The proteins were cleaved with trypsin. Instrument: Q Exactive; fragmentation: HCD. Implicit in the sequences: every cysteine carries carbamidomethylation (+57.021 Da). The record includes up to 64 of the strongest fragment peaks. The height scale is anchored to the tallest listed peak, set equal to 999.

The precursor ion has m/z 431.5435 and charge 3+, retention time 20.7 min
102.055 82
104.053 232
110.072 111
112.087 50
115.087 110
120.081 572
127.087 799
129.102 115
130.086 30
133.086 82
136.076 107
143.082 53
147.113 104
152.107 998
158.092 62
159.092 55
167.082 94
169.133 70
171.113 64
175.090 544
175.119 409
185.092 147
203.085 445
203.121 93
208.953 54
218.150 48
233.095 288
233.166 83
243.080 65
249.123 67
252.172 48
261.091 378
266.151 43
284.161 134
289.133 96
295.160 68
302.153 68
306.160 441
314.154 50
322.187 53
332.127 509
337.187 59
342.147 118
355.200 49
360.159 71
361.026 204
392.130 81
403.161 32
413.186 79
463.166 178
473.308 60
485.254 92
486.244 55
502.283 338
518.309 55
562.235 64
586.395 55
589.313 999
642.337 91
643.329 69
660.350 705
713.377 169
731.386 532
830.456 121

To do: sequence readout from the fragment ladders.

Given a precursor m/z of 431.5435 and a charge of 3+, the neutral mass equals 1291.609 Da.

y series, read from the C-terminus, beginning at water plus a proton (19.018):
y1 175.119: +156.101 = R
y2 306.160: +131.041 = M
y ion 502.283: +196.123 = a gap that could be P + V
y ion 589.313: +87.030 = S
y ion 660.350: +71.037 = A
y ion 731.386: +71.036 = A
y ion 830.456: +99.070 = V
Between the last y ion and the whole peptide (MH+): 462.16 = a gap, left open

The b series goes from the N-terminus, and its starting value is a proton (1.007):
b2 203.085: +202.078 = a gap that could be A + M, or D + S, or T + T
b3 332.127: +129.042 = E
b4 463.166: +131.039 = M
b5 562.235: +99.069 = V

That gives <202.078>EMVAAS<196.123>MR; these steps do not settle the rest.

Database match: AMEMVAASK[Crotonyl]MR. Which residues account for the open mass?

202.078: AM, 202.078 by calculation
196.123: K[Crotonyl], 196.121 by calculation
Its calculated mass is 1291.609 Da, and the precursor gives 1291.609.

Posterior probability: 0.99
Fragment annotation:
  589.313 y4
  660.350 y5
  175.090 a2
  731.386 y6
  332.127 b3
  203.085 b2
  306.160 y2
  175.119 y1
  261.091 int. ME
  502.283 y3
  233.095 int. ME-CO
  104.053 imm(M)
  463.166 b4
  713.377 y6-H2O
  284.161 int. SK[Crotonyl]
  830.456 y7
  342.147 int. EMV-H2O
  115.087 int. AA-CO
  289.133 y2-NH3
  485.254 y3-NH3
  642.337 y5-H2O
  102.055 imm(E)
  392.130 int. MEM
  360.159 int. EMV
  643.329 y5-NH3
  295.160 y4 2+
  302.153 int. MVA
  243.080 int. ME-H2O
  171.113 int. VA
  562.235 b5
  158.092 y1-NH3
  337.187 int. ASK[Crotonyl]-H2O
  143.082 int. AA
  112.087 imm(R-NH3)
  355.200 int. ASK[Crotonyl]
  266.151 int. SK[Crotonyl]-H2O